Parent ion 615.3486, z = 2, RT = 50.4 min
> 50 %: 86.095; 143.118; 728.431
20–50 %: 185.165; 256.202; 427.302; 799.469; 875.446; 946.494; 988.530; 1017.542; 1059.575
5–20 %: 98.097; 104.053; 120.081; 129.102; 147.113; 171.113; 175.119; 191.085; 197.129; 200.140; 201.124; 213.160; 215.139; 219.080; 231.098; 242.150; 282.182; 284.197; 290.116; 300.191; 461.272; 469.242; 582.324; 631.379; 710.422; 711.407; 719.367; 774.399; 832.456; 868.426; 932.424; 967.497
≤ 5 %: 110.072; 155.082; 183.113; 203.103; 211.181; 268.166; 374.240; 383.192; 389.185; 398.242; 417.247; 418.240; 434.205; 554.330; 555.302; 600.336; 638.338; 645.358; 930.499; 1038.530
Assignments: 86.095: immonium L/I | 104.053: immonium M | 129.102: y1-H2O | 147.113: y1 | 185.165: a2 | 213.160: b2 | 268.166: int. PGL | 282.182: b3-H2O | 290.116: int. SMA | 300.191: b3 | 374.240: y3 | 461.272: y4 | 469.242: int. PGLSN | 582.324: int. PGLSNL | 631.379: y6 | 638.338: b7-H2O | 710.422: y7-H2O | 711.407: y7-NH3 | 728.431: y7 | 799.469: y8 | 930.499: y9 | 1017.542: y10
Proposed peptide: VLSMAPGLSNLK (confident, 99%)
Molecular formula: C54H96N14O16S
Theoretical neutral mass: 1228.6849 Da
Intensity explained: 43%
Cleavages seen: 8 of 11
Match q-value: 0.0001
Precursor neutral mass: 1228.683 Da
Probably co-isolated: LGLTELDAVTEM(+15.99)HSGVR (3+, m/z 615.31): 171.113: b2 | 175.119: y1 | 284.197: b3 | 418.240: y4 | 555.302: y5 | 932.424: y8

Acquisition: The sample derives from Schistosoma mansoni. Conditions of this sample: material: esophageal fragment; time: adult, 45 days after mouse infection. The protease used was trypsin.